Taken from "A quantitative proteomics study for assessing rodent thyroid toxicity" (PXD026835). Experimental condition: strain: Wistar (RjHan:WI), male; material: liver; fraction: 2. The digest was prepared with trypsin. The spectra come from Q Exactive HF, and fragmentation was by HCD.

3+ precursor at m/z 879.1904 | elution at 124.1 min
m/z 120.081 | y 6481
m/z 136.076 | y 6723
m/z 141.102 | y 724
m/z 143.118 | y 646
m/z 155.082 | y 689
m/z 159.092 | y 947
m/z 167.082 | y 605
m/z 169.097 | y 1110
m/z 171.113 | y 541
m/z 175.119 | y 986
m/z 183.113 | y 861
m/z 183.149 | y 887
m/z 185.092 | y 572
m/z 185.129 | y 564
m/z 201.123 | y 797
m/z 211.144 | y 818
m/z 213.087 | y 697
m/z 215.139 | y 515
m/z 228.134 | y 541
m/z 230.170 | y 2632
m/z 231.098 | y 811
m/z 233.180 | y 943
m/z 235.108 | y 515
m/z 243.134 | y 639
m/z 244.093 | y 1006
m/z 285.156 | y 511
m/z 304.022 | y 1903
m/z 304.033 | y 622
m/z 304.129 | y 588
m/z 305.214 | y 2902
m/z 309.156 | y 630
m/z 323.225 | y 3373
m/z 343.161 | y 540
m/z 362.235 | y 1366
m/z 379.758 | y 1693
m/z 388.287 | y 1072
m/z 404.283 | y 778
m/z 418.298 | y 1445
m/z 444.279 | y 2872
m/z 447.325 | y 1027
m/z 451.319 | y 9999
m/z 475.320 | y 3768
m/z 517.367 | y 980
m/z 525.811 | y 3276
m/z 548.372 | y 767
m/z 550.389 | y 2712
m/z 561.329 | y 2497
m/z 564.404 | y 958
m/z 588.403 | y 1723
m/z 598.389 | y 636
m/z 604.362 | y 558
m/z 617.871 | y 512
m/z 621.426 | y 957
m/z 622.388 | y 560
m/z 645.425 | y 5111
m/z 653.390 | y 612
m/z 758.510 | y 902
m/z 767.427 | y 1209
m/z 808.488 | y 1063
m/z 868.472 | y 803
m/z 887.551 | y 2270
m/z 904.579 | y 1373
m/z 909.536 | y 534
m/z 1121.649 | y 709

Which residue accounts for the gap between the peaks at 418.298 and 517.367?
The difference is 99.069, which corresponds to valine (V), residue mass 99.068.

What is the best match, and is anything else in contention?
1) [+304.2071]-LVQIEYALAAVAGGAPSVGIK[+304.2071]: near certain, 99%

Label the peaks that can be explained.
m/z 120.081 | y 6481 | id unknown
m/z 136.076 | y 6723 | id imm. Y
m/z 141.102 | y 724 | id unknown
m/z 143.118 | y 646 | id unknown
m/z 155.082 | y 689 | id unknown
m/z 159.092 | y 947 | id unknown
m/z 167.082 | y 605 | id unknown
m/z 169.097 | y 1110 | id unknown
m/z 171.113 | y 541 | id unknown
m/z 175.119 | y 986 | id unknown
m/z 183.113 | y 861 | id unknown
m/z 183.149 | y 887 | id unknown
m/z 185.092 | y 572 | id unknown
m/z 185.129 | y 564 | id unknown
m/z 201.123 | y 797 | id unknown
m/z 211.144 | y 818 | id unknown
m/z 213.087 | y 697 | id unknown
m/z 215.139 | y 515 | id unknown
m/z 228.134 | y 541 | id int(VAG)
m/z 230.170 | y 2632 | id unknown
m/z 231.098 | y 811 | id unknown
m/z 233.180 | y 943 | id unknown
m/z 235.108 | y 515 | id unknown
m/z 243.134 | y 639 | id unknown
m/z 244.093 | y 1006 | id unknown
m/z 285.156 | y 511 | id int(VAGG)
m/z 304.022 | y 1903 | id unknown
m/z 304.033 | y 622 | id unknown
m/z 304.129 | y 588 | id unknown
m/z 305.214 | y 2902 | id whole tag
m/z 309.156 | y 630 | id unknown
m/z 323.225 | y 3373 | id unknown
m/z 343.161 | y 540 | id unknown
m/z 362.235 | y 1366 | id unknown
m/z 379.758 | y 1693 | id unknown
m/z 388.287 | y 1072 | id unknown
m/z 404.283 | y 778 | id unknown
m/z 418.298 | y 1445 | id b1
m/z 444.279 | y 2872 | id y6-17^2+
m/z 447.325 | y 1027 | id unknown
m/z 451.319 | y 9999 | id y1
m/z 475.320 | y 3768 | id unknown
m/z 517.367 | y 980 | id b2
m/z 525.811 | y 3276 | id unknown
m/z 548.372 | y 767 | id unknown
m/z 550.389 | y 2712 | id unknown
m/z 561.329 | y 2497 | id unknown
m/z 564.404 | y 958 | id y2
m/z 588.403 | y 1723 | id unknown
m/z 598.389 | y 636 | id unknown
m/z 604.362 | y 558 | id unknown
m/z 617.871 | y 512 | id unknown
m/z 621.426 | y 957 | id y3
m/z 622.388 | y 560 | id unknown
m/z 645.425 | y 5111 | id b3
m/z 653.390 | y 612 | id unknown
m/z 758.510 | y 902 | id b4
m/z 767.427 | y 1209 | id unknown
m/z 808.488 | y 1063 | id unknown
m/z 868.472 | y 803 | id unknown
m/z 887.551 | y 2270 | id b5
m/z 904.579 | y 1373 | id y6
m/z 909.536 | y 534 | id unknown
m/z 1121.649 | y 709 | id b7

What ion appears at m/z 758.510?
Peak m/z 758.510 -> b4: the first 4 residues (LVQI), charge 1+.

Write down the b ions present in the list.
b1, b2, b3, b4, b5 and b7.